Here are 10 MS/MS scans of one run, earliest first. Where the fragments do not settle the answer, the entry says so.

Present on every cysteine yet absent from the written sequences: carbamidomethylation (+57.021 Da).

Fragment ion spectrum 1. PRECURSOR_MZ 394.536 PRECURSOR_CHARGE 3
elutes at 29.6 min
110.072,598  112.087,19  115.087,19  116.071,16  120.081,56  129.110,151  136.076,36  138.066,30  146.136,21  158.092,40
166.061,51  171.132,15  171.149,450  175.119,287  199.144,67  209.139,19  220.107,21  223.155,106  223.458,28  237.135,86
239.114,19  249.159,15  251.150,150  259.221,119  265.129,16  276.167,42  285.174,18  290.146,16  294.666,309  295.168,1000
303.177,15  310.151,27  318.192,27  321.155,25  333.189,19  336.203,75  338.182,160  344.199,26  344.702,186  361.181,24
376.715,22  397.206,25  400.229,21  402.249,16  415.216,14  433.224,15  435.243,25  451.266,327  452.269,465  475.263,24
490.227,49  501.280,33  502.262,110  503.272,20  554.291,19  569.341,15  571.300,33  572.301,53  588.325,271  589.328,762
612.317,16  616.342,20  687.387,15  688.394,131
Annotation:
175.119: y1+ +R
290.146: y2+ +D
361.181: y3+ +A
490.227: y4+ +E
239.114: b2+ +TH
310.151: b3+ +A
158.092: y1-NH3+
110.072: imm. H
112.087: imm. R-NH3
Matches:
  THAPATLEADR (uncertain, 40%)
Precursor neutral mass: 1180.586 Da

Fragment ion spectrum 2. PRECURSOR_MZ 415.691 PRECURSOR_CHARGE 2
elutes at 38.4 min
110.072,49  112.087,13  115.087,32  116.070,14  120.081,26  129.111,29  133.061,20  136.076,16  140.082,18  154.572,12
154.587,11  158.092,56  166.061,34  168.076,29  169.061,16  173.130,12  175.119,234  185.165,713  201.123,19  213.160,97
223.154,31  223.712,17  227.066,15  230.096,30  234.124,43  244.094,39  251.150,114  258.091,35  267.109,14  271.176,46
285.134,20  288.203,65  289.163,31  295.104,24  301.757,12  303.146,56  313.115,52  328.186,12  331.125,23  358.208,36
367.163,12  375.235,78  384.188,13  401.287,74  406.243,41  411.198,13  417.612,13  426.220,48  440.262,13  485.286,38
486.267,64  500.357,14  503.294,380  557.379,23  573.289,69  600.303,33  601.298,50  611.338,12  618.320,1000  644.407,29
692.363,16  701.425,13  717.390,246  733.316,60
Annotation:
175.119: y1+ +R
289.163: y3+ +GG
426.220: y4+ +H
573.289: y5+ +F
733.316: y6+ +C
367.163: y6++
258.091: b2+ +PC
158.092: y1-NH3+
230.096: a2+
110.072: imm. H
112.087: imm. R-NH3
120.081: imm. F
Matches:
  PCFHGGR (favoured, 75%)
Precursor neutral mass: 829.367 Da

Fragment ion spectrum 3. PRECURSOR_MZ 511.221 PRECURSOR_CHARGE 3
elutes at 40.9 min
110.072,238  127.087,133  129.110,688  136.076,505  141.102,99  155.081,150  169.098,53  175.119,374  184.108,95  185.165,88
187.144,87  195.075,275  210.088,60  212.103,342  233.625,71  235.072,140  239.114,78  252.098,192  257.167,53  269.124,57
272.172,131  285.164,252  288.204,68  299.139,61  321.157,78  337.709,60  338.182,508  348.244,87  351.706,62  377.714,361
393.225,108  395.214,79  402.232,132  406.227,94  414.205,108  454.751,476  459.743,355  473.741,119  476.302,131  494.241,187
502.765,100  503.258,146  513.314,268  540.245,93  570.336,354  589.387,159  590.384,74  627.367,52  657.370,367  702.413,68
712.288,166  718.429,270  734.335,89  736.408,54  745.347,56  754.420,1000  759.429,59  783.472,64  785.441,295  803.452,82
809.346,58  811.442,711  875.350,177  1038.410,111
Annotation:
175.119: y1+ +R
338.182: y2+ +Y
540.245: y4+ +SD
712.288: y6+ +GD
875.350: y7+ +Y
1038.410: y8+ +Y
169.098: b2+ +PA
494.241: b5+ +STH
321.157: y2-NH3+
141.102: a2+
110.072: imm. H
136.076: imm. Y
Matches:
  PASTHYYGDSDYR (secure, 99%)
Modifications: none | Calculated monoisotopic mass: 1530.6375 Da | Protein: Protein bassoon (BSN, Q9UPA5) | Residues: 3314-3326 | Precursor neutral mass: 1530.641 Da | Order not fixed by the main ion series: P1-A2, S3-H5, G8-D9, S10-D11

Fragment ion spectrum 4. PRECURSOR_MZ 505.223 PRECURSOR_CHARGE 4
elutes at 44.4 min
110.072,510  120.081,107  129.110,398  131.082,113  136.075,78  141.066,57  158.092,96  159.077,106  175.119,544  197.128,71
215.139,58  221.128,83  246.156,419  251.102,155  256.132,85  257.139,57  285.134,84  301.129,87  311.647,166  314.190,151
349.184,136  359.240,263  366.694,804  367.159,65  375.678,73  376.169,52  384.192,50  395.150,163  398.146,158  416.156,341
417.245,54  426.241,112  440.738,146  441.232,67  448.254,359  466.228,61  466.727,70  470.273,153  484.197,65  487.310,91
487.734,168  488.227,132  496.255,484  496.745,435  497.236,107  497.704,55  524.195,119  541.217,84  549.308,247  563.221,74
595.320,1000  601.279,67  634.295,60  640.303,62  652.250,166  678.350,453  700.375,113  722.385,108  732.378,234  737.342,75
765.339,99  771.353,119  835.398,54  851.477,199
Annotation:
175.119: y1+ +R
634.295: y5+
771.353: y6+ +H
158.092: y1-NH3+
488.227: y4-NH3+
110.072: imm. H
120.081: imm. F
Matches:
  NTTFETEEASHHEACVR (uncertain, 55%)
Precursor neutral mass: 2016.863 Da

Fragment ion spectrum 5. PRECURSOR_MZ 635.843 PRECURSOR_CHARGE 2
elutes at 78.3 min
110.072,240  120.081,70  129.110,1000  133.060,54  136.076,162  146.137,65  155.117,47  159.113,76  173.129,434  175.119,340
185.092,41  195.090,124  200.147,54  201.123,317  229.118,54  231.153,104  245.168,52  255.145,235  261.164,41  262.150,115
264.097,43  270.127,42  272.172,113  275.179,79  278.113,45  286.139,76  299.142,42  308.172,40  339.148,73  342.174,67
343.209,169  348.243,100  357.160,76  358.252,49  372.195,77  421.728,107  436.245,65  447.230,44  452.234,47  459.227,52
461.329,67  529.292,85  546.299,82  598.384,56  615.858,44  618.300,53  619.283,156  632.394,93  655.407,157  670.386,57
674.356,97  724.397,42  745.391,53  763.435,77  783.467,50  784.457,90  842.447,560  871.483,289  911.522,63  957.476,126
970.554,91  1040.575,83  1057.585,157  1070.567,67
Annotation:
175.119: y1+ +R
447.230: y4+ +QSG
546.299: y5+ +V
674.356: y6+ +Q
745.391: y7+ +A
842.447: y8+ +P
421.728: y8++
957.476: y9+ +D
1070.567: y10+ +L
201.123: b2+ +SL
173.129: a2+
Matches:
  SLLDPAQVQSGR (secure, 99%)
Modifications: none | Calculated monoisotopic mass: 1269.6677 Da | Protein: ARF GTPase-activating protein GIT1 (GIT1, Q9Y2X7) | Residues: 79-90 | Precursor neutral mass: 1269.671 Da | Order not fixed by the main ion series: S1-L2, Q9-G11

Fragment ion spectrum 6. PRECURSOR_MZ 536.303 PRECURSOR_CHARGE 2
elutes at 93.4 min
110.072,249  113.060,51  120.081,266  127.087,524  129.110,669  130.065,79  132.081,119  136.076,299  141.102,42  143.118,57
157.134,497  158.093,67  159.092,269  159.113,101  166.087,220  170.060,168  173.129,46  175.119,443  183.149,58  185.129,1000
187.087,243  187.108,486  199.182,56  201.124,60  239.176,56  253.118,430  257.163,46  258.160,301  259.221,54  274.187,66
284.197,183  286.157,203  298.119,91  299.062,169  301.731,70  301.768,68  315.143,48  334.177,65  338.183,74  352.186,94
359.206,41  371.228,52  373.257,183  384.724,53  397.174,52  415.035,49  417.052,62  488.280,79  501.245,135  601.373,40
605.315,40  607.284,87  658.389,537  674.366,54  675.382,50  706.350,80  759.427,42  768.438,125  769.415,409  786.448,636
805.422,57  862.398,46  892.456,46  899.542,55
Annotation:
175.119: y1+ +R
274.187: y2+ +V
373.257: y3+ +V
488.280: y4+ +D
601.373: y5+ +L
658.389: y6+ +G
786.448: y7+ +Q
286.157: b2+ +VW
158.093: y1-NH3+
257.163: y2-NH3+
768.438: y7-H2O+
769.415: y7-NH3+
384.724: y7-H2O++
258.160: a2+
159.092: imm. W
Matches:
  VWQGLDVVR (secure, 98%)
Modifications: none | Calculated monoisotopic mass: 1070.5873 Da | Protein: Nucleoside diphosphate kinase 3 (NME3, Q13232) | Residues: 94-102 | Precursor neutral mass: 1070.591 Da | Order not fixed by the main ion series: V1-W2

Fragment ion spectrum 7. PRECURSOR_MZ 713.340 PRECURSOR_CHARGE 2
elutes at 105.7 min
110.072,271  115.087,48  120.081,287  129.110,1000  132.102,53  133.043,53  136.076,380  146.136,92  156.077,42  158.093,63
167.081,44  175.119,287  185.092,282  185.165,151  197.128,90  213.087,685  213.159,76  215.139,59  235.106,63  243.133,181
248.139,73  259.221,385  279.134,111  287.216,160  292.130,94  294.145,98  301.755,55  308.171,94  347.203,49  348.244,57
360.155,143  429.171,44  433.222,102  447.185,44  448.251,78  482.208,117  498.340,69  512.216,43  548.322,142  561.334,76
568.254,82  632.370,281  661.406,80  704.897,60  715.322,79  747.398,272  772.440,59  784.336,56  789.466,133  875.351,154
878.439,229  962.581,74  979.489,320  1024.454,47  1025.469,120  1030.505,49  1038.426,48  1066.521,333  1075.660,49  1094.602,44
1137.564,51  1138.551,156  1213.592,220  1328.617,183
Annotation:
175.119: y1+ +R
347.203: y3+ +AT
448.251: y4+ +T
561.334: y5+ +L
632.370: y6+ +A
747.398: y7+ +D
878.439: y8+ +M
979.489: y9+ +T
1066.521: y10+ +S
1213.592: y11+ +F
1328.617: y12+ +D
213.087: b2+ +PD
360.155: b3+ +F
447.185: b4+ +S
158.093: y1-NH3+
185.092: a2+
197.128: int LT-H2O
215.139: int LT
235.106: int FS
120.081: imm. F
Matches:
  PDFSTMDALTATR (secure, 99%)
Modifications: none | Calculated monoisotopic mass: 1424.6606 Da | Protein: Rho GTPase-activating protein 35 (ARHGAP35, Q9NRY4) | Residues: 1407-1419 | Precursor neutral mass: 1424.665 Da | Order not fixed by the main ion series: A11-T12

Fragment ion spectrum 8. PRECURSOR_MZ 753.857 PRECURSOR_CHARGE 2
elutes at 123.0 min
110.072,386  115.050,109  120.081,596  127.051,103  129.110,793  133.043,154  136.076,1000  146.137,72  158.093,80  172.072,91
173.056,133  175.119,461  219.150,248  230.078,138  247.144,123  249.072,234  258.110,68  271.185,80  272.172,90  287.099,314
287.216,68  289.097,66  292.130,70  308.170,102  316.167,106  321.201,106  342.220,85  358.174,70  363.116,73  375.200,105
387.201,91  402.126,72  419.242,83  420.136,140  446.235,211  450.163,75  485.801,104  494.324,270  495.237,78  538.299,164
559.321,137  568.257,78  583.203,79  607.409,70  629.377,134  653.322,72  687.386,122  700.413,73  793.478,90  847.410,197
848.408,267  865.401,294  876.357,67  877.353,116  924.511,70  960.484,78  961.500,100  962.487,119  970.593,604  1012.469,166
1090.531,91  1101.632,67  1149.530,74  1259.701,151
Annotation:
175.119: y1+ +R
538.299: y4+ +LSY
653.322: y5+ +D
865.401: y7+ +PD
1012.469: y8+ +F
1149.530: y9+ +H
358.174: b3+ +PPY
495.237: b4+ +H
158.093: y1-NH3+
110.072: imm. H
120.081: imm. F
136.076: imm. Y
Matches:
  PPYHFPDDLSYR (secure, 99%)
Modifications: none | Calculated monoisotopic mass: 1505.6939 Da | Protein: Contactin-1 (CNTN1, Q12860) | Residues: 160-171 | Precursor neutral mass: 1505.699 Da | Order not fixed by the main ion series: P1-Y3, P6-D7, L9-Y11

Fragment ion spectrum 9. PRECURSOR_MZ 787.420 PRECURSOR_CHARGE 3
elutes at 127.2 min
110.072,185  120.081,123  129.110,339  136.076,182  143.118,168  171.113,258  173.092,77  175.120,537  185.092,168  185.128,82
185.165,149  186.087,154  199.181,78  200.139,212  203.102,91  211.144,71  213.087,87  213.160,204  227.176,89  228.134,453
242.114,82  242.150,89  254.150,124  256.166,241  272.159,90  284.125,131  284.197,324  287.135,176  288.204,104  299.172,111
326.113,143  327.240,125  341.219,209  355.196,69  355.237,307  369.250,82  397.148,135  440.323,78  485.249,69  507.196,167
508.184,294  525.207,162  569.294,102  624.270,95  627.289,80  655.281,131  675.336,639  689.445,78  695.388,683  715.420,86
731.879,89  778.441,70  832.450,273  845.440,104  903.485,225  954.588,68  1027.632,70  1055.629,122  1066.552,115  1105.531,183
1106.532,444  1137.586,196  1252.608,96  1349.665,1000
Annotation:
175.120: y1+ +R
485.249: y3+ +FY
695.388: y5+ +PL
832.450: y6+ +H
903.485: y7+ +A
1066.552: y8+ +Y
1137.586: y9+ +A
569.294: y9++
1252.608: y10+ +D
1349.665: y11+ +P
675.336: y11++
731.879: y12++ +I
845.440: y14++ +LN
171.113: b2+ +VA
272.159: b3+ +T
254.150: b3-H2O+
355.196: b4-H2O+
143.118: a2+
173.092: int AT
185.092: int PD-CO
186.087: int GQ
199.181: int IL-CO
200.139: int LN-CO
203.102: int TT
211.144: int IP
213.087: int PD
227.176: int IL
228.134: int LN
242.150: int QI
284.125: int PDA
287.135: int TGQ
299.172: int GQI
341.219: int ILN
355.237: int QIL
655.281: int PDAYAH
110.072: imm. H
120.081: imm. F
136.076: imm. Y
Matches:
  VATTGQILNIPDAYAHPLFYR (secure, 99%)
Modifications: none | Calculated monoisotopic mass: 2359.2325 Da | Protein: cGMP-dependent 3',5'-cyclic phosphodiesterase (PDE2A, O00408) | Residues: 469-489 | Precursor neutral mass: 2359.238 Da | Order not fixed by the main ion series: V1-A2, T4-I7, L8-N9, P17-L18, F19-Y20

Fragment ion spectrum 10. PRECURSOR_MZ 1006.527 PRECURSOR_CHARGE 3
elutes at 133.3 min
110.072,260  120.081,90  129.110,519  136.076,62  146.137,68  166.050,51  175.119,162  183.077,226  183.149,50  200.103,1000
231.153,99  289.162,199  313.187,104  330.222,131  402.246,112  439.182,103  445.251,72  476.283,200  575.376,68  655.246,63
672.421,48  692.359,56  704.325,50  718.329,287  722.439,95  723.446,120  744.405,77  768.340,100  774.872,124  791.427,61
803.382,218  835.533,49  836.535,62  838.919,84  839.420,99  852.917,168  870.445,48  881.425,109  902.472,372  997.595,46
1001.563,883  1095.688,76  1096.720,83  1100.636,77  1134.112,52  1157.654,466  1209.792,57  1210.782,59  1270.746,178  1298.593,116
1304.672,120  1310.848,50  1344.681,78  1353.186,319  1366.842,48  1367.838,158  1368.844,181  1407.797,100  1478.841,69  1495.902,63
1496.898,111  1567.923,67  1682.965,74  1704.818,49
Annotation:
175.119: y1+ +R
476.283: y4+ +STL
692.359: y6+ +TD
791.427: y7+ +V
1001.563: y9+ +PI
1100.636: y10+ +V
1157.654: y11+ +G
1270.746: y12+ +L
1407.797: y13+ +H
1478.841: y14+ +A
1134.112: y21++
1304.672: y24++ +PED
1353.186: y25++ +P
902.472: y25+++
200.103: b2+ +AQ
313.187: b3+ +I
1344.681: y25-NH3++
183.077: b2-NH3+
439.182: int PPED
110.072: imm. H
Matches:
  AQIPPEDSEIITNMAHLGVPIVTDSTLR (secure, 99%)
Modifications: none | Calculated monoisotopic mass: 3016.5539 Da | Protein: Syntaxin-binding protein 1 (STXBP1, P61764) | Residues: 430-457 | Precursor neutral mass: 3016.559 Da | Order not fixed by the main ion series: A1-Q2, P5-D7, S8-M14, P20-I21, T23-D24, S25-L27

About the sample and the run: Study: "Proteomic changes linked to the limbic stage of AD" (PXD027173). This one is from Homo sapiens. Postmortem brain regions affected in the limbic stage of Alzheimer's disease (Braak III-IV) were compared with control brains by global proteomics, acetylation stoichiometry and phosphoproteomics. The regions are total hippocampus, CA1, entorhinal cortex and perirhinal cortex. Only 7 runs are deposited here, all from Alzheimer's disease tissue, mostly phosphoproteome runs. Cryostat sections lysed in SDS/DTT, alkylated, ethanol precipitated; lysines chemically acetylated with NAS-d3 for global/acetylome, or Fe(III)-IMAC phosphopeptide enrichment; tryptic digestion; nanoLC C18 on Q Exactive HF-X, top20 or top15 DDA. Sample conditions: material: brain tissue, entorhinal cortex; clinical group: Alzheimer's disease (Braak stage III-IV); extract: NAS-d3 chemical acetylation, unenriched peptides (global proteome and acetylome). Digested with trypsin. Which fragmentation method? HCD.